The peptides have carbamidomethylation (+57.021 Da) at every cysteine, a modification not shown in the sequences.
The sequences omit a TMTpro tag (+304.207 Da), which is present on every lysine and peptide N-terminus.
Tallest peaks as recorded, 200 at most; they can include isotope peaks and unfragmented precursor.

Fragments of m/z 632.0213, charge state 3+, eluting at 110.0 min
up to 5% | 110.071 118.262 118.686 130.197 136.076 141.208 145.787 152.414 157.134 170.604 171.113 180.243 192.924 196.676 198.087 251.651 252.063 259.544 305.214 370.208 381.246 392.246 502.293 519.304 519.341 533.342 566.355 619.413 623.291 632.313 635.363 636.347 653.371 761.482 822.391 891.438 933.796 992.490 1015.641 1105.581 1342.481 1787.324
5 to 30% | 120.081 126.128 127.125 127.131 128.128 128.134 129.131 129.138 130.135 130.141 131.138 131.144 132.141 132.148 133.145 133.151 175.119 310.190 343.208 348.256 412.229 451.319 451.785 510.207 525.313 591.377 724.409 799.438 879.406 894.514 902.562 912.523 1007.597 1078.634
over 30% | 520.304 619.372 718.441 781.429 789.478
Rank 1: SQVVALLGAQLS(+79.97)PAR
Certainty: 0.99
Close rivals: none in contention
Chemical formula: C74[13C]7H142N21[15N]2O26P
Bonds covered: 12 of 14
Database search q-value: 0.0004
Protein's organism: Rattus norvegicus
Measured neutral mass: 1893.042 Da
Order not fixed by the main ion series: A9-Q10, P13-A14
Fragment assignments: 175.119 = y1, 343.208 = y3, 510.207 = y4, 623.291 = y5, 822.391 = y7, 879.406 = y8, 992.490 = y9, 1105.581 = y10, 392.246 = b1, 520.304 = b2, 619.372 = b3, 718.441 = b4, 789.478 = b5, 902.562 = b6, 1015.641 = b7, 412.229 = y4-H3PO4, 525.313 = y5-H3PO4, 653.371 = y6-H3PO4, 724.409 = y7-H3PO4, 781.429 = y8-H3PO4, 894.514 = y9-H3PO4, 1007.597 = y10-H3PO4, 1078.634 = y11-H3PO4, 502.293 = b2-H2O, 591.377 = a3, 761.482 = a5, 171.113 = internal VA, 370.208 = internal LGAQ, 305.214 = whole tag, 126.128 = reporter, 127.125 = reporter, 127.131 = reporter, 128.128 = reporter, 128.134 = reporter, 129.131 = reporter, 129.138 = reporter, 130.135 = reporter, 130.141 = reporter, 131.138 = reporter, 131.144 = reporter, 132.141 = reporter, 132.148 = reporter, 133.145 = reporter, 133.151 = reporter

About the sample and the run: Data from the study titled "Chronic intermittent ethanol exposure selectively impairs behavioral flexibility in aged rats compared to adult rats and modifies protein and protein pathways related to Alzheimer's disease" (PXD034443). The sample was prepared from Rattus norvegicus. Sample conditions: material: hippocampus; time: aged (70 weeks old at start); extract: phosphopeptide enrichment; tmt mix: ethanol gavage and water gavage rats; fraction: 4. The protease used was trypsin. Acquisition was done on Q Exactive HF.